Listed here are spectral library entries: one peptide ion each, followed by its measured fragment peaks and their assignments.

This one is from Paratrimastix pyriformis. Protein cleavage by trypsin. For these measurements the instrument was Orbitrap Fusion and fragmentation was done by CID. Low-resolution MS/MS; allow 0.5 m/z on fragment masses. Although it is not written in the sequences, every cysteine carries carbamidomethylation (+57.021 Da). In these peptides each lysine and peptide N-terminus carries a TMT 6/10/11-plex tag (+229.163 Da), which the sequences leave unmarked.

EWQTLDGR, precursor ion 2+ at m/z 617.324
198.14:1
215.16:4 = y2-NH3
230.22:5
232.21:45 = y2
232.94:2
312.24:1
330.17:2
331.29:3 = a1
343.29:1
347.30:1
359.26:9 = b1
376.33:2
456.38:1
460.24:1
518.19:1
527.39:1
539.28:4
540.41:2
544.28:1
545.28:4 = b2
561.29:2
576.31:1
585.16:27
585.88:2
586.78:4
590.44:3
592.27:4
595.28:6
596.30:2
599.40:3
600.58:4
608.48:19 = prec-H2O++
611.43:1
634.31:1
642.35:4
647.38:1
652.32:1
656.21:1
673.25:8 = b3
689.32:2 = y6
730.18:1
746.53:1
756.38:2
774.36:6 = b4
778.42:1
846.64:1
847.82:2
869.61:2 = b5-H2O
875.50:11 = y7
887.51:6 = b5
891.49:2
984.55:2
1001.97:3
1002.59:100 = b6
1003.99:2
1004.66:5
1058.47:1
1059.70:4 = b7
1061.62:1
1075.56:8
1076.56:9
1077.60:3
1078.65:3
1079.57:4
Assignment confidence: 99%

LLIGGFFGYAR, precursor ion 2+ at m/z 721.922
230.18:26
315.26:17 = a1
343.39:41 = b1
376.22:14
428.31:7 = a2
456.36:67 = b2
489.41:17
490.35:8
502.45:4
536.34:7
541.44:11 = a3
569.36:46 = b3
594.57:16
613.27:8 = y5
626.19:12
638.18:5
655.60:10
673.84:6
683.52:16 = b5
684.32:6
685.66:7
698.97:5
700.34:8
701.06:12
704.23:8
704.90:6
710.23:21
711.30:9
712.87:25 = prec-H2O++
756.23:7
760.21:6
799.27:5
803.13:4
814.89:8
817.38:21 = y7
819.44:7
820.72:32
822.68:7
823.31:6
829.36:18
830.54:28 = b6
857.35:5 = y8-NH3
874.54:99 = y8
876.94:5
885.67:6
886.31:11
887.21:7
891.14:19
921.22:6
930.37:7
977.60:11 = b7
986.65:6
987.52:91 = y9
1034.72:19 = b8
1100.60:100 = y10
1101.66:13 = y10 iso1
1197.74:17 = b9
1213.73:14
1268.82:16 = b10
1284.88:25
1285.82:33
1286.97:7
1287.74:5
1288.78:20
Assignment confidence: 99%

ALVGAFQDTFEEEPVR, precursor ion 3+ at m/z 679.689
276.22:9
371.27:77 = y3
376.36:14
394.74:10
414.31:10 = b2
491.15:15
500.30:57 = y4
513.32:25 = b3
516.19:10 = b8++
543.11:12
552.23:16
557.74:18
561.52:15 = y9++
563.28:11
564.86:11
565.94:14
566.88:82 = b9++
578.56:20
586.27:13
599.37:9
616.19:16
617.26:8
621.04:8
625.28:28 = y10++
629.28:41 = y5
630.32:11 = y5 iso1
631.35:100 = b10-H2O++
640.41:22 = b10++
641.61:78 = b5
661.46:13
662.24:9
666.64:19
667.81:45
669.04:14
670.71:41
673.43:11
695.86:10
698.95:8 = y11++
704.82:35 = b11++
758.47:68 = y6
759.93:13
769.39:27 = b12++
770.13:15
788.62:43 = b6
790.30:9
824.82:13
831.24:13
834.08:57 = b13++
854.92:28
887.69:29
905.47:40 = y7
916.59:27 = b7
932.26:24 = b15++
940.43:21
941.35:9
1006.47:14 = y8
1031.61:11 = b8
1085.77:12
1103.49:9
1114.60:9 = b9-H2O
1121.60:19 = y9
1132.68:16 = b9
1156.67:18
1279.84:16 = b10
Assignment confidence: 99%